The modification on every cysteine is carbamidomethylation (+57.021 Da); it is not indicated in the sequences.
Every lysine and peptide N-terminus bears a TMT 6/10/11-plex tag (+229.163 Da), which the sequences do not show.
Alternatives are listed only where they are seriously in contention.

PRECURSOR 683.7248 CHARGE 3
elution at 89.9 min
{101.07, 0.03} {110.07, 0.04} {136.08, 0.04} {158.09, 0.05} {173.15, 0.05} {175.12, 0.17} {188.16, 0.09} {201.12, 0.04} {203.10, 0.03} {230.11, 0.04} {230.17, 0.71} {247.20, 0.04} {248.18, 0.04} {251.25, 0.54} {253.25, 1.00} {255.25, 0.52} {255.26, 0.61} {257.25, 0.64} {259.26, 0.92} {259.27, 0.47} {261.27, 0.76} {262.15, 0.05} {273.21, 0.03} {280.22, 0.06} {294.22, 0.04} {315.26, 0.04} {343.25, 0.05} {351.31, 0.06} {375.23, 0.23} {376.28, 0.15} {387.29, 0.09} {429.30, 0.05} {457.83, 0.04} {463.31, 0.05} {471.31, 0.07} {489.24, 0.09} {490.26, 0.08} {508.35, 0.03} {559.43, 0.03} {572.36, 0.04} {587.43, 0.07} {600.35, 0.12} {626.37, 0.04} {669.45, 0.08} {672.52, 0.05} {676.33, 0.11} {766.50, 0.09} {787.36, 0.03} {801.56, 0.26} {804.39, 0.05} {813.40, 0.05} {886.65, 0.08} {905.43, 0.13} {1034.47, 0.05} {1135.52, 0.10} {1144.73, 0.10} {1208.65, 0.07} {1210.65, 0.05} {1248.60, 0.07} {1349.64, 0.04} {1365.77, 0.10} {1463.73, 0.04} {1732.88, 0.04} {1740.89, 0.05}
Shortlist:
- KLTITETQGEDISR (prob. 0.99)
Modified residues: only the fixed ones
Chemical formula: C82[13C]8H155N21[15N]2O30
Monoisotopic mass: 2048.1519 Da
Explained intensity: 25%
Cleavages seen: 12 of 13
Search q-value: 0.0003
Protein match: Dynein intermediate chain 1, axonemal (MGAL_10B006669, A0A8B6GJK9)
Location: 261-274
Measured neutral mass: 2048.153 Da
Peak labels:
{101.07, 0.03}(imm(Q)) {110.07, 0.04}(?) {136.08, 0.04}(?) {158.09, 0.05}(y1-NH3) {173.15, 0.05}(?) {175.12, 0.17}(y1) {188.16, 0.09}(?) {201.12, 0.04}(?) {203.10, 0.03}(?) {230.11, 0.04}(?) {230.17, 0.71}(tag ion) {247.20, 0.04}(?) {248.18, 0.04}(?) {251.25, 0.54}(?) {253.25, 1.00}(?) {255.25, 0.52}(?) {255.26, 0.61}(?) {257.25, 0.64}(?) {259.26, 0.92}(?) {259.27, 0.47}(?) {261.27, 0.76}(?) {262.15, 0.05}(y2) {273.21, 0.03}(?) {280.22, 0.06}(?) {294.22, 0.04}(b1(2+)) {315.26, 0.04}(?) {343.25, 0.05}(?) {351.31, 0.06}(?) {375.23, 0.23}(y3) {376.28, 0.15}(?) {387.29, 0.09}(?) {429.30, 0.05}(?) {457.83, 0.04}(b4(2+)) {463.31, 0.05}(?) {471.31, 0.07}(?) {489.24, 0.09}(?) {490.26, 0.08}(y4) {508.35, 0.03}(b5(2+)) {559.43, 0.03}(a1) {572.36, 0.04}(?) {587.43, 0.07}(b1) {600.35, 0.12}(?) {626.37, 0.04}(?) {669.45, 0.08}(?) {672.52, 0.05}(a2) {676.33, 0.11}(y6) {766.50, 0.09}(?) {787.36, 0.03}(y7-NH3) {801.56, 0.26}(b3) {804.39, 0.05}(y7) {813.40, 0.05}(?) {886.65, 0.08}(?) {905.43, 0.13}(y8) {1034.47, 0.05}(y9) {1135.52, 0.10}(y10) {1144.73, 0.10}(b6) {1208.65, 0.07}(?) {1210.65, 0.05}(?) {1248.60, 0.07}(y11) {1349.64, 0.04}(y12) {1365.77, 0.10}(?) {1463.73, 0.04}(?) {1732.88, 0.04}(?) {1740.89, 0.05}(?)

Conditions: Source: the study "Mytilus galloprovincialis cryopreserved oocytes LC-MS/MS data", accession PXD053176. Taxonomy: Mytilus galloprovincialis. Sample details: material: oocytes; multiplexed conditions: seawater control, DMSO 1.5 M, ethylene glycol 1.5 M, each cryoprotectant with flash freezing or monitored slow freezing; fraction: 4. The proteins had been digested by trypsin. Instrument: LTQ Orbitrap Elite.